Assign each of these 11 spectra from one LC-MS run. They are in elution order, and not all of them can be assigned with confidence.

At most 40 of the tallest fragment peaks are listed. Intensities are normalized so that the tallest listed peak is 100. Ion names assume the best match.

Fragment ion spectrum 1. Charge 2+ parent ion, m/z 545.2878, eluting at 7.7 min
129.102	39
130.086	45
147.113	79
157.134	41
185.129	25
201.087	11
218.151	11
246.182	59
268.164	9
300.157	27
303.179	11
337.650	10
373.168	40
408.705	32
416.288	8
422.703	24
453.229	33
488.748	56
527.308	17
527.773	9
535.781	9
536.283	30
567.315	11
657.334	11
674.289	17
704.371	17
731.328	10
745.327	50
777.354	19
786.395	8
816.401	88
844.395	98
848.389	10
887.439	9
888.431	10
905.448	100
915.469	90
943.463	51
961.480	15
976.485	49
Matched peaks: y1 at 147.113, y2 at 246.182, y4 at 416.288, y5 at 567.315, y6 at 704.371, y8 at 905.448, y8^2 at 453.229, y9 at 976.485, y9^2 at 488.748, b2 at 185.129, b6 at 674.289, b6^2 at 337.650, b7 at 745.327, b7^2 at 373.168, b8 at 844.395, b8^2 at 422.703, b9 at 943.463, y1-H2O at 129.102, y1-NH3 at 130.086, y8-H2O at 887.439, a2 at 157.134, a8 at 816.401, a9 at 915.469, precursor-H2O^2 at 536.283
Candidate peptides:
1. LASNHEAVVK with a sodium ion in place of a proton (+21.982 Da) (unlocalised) (confidence 0.90)

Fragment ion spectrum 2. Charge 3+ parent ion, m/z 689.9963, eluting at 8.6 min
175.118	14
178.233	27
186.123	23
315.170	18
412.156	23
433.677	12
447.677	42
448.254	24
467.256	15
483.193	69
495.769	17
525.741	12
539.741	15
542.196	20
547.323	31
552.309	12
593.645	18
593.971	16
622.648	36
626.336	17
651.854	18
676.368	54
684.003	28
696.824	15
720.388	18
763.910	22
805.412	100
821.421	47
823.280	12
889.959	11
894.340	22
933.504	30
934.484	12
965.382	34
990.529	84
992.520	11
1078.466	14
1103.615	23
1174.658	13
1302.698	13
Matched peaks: -
Candidate peptides: unidentified

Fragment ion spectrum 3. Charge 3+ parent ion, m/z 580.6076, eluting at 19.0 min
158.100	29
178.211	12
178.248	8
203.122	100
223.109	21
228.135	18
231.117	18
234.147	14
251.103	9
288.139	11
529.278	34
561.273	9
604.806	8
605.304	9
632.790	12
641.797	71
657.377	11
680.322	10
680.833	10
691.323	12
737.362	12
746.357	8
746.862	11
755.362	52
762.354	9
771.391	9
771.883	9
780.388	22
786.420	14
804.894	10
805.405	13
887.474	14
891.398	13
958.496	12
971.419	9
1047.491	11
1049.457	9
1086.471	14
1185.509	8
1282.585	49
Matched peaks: y2 at 234.147, y8 at 971.419, y9 at 1086.471, y10 at 1185.509, y11 at 1282.585, y11^2 at 641.797, y12^2 at 691.323, y14^2 at 755.362, y15^2 at 804.894, b2 at 231.117, b3 at 288.139, y11-H2O^2 at 632.790, y14-H2O^2 at 746.357, a2 at 203.122, internal VGA at 228.135, y14-H2O^2+i at 746.862
Candidate peptides:
1. MVGAVPVDGYQHTESK with a sodium ion in place of a proton (+21.982 Da); the site is not settled (confidence 0.90)

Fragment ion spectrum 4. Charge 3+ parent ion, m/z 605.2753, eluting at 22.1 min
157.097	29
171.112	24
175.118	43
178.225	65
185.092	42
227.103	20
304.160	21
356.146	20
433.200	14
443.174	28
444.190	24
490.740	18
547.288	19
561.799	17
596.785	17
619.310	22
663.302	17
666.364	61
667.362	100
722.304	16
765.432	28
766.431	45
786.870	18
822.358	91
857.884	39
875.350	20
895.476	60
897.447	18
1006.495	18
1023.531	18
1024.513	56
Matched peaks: y1 at 175.118, y2 at 304.160, y3 at 433.200, y5 at 619.310, y13^2 at 722.304, y15^2 at 822.358, y16^2 at 857.884, b2 at 171.112
Candidate peptides:
1. VAAETDDGTAELSVEER + a sodium ion in place of a proton (+21.982 Da) (site open) (confidence 0.40)

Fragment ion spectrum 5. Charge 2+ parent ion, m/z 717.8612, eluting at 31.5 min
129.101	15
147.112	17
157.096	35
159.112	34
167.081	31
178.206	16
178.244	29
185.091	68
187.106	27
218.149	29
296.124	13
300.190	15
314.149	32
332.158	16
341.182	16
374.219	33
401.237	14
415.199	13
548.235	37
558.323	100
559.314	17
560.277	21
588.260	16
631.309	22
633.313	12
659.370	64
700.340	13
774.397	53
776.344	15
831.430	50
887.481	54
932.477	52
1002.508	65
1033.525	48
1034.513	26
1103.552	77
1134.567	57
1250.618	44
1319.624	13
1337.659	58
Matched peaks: -
Candidate peptides: unassigned

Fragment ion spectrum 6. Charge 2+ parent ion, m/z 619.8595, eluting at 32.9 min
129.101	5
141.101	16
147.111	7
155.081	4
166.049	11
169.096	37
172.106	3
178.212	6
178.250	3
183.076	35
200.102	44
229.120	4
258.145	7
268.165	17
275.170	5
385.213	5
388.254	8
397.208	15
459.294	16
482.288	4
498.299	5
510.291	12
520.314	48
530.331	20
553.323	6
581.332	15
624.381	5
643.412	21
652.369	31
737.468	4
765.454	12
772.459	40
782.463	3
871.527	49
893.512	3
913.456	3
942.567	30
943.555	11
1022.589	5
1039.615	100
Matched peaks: -
Candidate peptides: no confident match

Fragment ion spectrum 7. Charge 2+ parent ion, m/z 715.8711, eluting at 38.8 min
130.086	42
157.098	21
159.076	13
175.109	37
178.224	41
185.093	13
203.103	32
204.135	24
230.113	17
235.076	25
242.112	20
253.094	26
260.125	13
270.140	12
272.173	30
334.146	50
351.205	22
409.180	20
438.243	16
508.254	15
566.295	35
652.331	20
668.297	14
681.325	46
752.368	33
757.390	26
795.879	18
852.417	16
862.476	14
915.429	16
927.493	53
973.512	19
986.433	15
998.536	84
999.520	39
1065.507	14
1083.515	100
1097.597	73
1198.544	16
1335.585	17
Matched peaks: -
Candidate peptides: unassigned

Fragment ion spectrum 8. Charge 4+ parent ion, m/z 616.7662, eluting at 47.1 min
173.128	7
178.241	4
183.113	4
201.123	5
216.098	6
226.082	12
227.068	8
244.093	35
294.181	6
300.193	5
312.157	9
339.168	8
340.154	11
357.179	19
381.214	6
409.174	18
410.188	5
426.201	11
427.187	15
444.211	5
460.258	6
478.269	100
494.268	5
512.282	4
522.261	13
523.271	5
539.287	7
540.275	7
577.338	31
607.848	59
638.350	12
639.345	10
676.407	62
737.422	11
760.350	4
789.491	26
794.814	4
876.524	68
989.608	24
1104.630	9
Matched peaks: -
Candidate peptides: not identified

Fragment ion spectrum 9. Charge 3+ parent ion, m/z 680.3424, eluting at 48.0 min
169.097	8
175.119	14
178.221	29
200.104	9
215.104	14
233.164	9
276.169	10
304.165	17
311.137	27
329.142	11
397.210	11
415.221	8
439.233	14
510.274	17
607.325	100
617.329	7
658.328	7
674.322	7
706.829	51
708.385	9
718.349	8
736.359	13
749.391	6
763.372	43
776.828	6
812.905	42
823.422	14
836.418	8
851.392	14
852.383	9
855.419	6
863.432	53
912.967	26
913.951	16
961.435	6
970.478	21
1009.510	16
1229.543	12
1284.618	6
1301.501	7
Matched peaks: y1 at 175.119, y13^2 at 706.829, y14^2 at 763.372, y15^2 at 812.905, y16^2 at 863.432, y17^2 at 912.967, y18^2 at 970.478, b2 at 215.104, b4 at 415.221, b4-H2O at 397.210, internal PA at 169.097
Candidate peptides:
1. VDVTVLPAEQESGAGEFLR with a sodium ion in place of a proton (+21.982 Da); the site is not settled (confidence 0.90)

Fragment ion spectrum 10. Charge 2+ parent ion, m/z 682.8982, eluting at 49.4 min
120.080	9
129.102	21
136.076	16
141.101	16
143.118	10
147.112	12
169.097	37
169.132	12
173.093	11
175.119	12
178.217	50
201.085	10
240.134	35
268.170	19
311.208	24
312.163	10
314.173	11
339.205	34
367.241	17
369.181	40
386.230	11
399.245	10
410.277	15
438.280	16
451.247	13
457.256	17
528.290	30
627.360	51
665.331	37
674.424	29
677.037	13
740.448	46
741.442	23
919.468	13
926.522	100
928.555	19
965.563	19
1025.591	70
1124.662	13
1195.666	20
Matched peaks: y1 at 175.119, y4 at 457.256, y5 at 528.290, y6 at 627.360, y7 at 740.448, y8 at 926.522, y9 at 1025.591, y10 at 1124.662, b2 at 169.097, b3 at 240.134, b4 at 339.205, a2 at 141.101, a4 at 311.208
Candidate peptides:
1. APAVVWLVAAPNR picked at isotope +1 (confidence 0.99)
Mods: none
Monoisotopic mass: 1362.7772 Da
Cleavages seen: 9 of 12

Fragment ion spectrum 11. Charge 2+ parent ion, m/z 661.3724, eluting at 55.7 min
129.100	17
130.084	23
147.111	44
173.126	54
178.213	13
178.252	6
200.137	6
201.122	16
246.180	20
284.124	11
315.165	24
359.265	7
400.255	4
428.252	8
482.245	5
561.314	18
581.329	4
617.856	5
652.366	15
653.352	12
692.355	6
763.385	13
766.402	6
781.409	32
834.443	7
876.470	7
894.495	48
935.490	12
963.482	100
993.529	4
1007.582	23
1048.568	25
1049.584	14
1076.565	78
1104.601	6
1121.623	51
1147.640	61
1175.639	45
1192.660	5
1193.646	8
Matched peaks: y1 at 147.111, y2 at 246.180, y3 at 359.265, y7 at 781.409, y8 at 894.495, y9 at 1007.582, y10 at 1121.623, y10^2 at 561.314, y11^2 at 617.856, b2 at 201.122, b3 at 315.165, b4 at 428.252, b6 at 692.355, b7 at 763.385, b8 at 834.443, b9 at 963.482, b10 at 1076.565, b11 at 1175.639, y1-NH3 at 130.084, y8-H2O at 876.470, y10-NH3 at 1104.601, a2 at 173.126, a4 at 400.255, a10 at 1048.568, a11 at 1147.640, precursor-H2O^2 at 652.366
Candidate peptides:
1. SLNLLEAAELVK with a sodium ion in place of a proton (+21.982 Da); the site is not settled (confidence 0.90)

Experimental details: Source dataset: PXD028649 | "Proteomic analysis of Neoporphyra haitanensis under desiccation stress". Sample from Pyropia haitanensis. Experimental condition: material: thalli; treatment: hydrated (control). Proteins were digested with trypsin. The mass spectrometer used was Orbitrap Fusion Lumos, with HCD as the fragmentation method.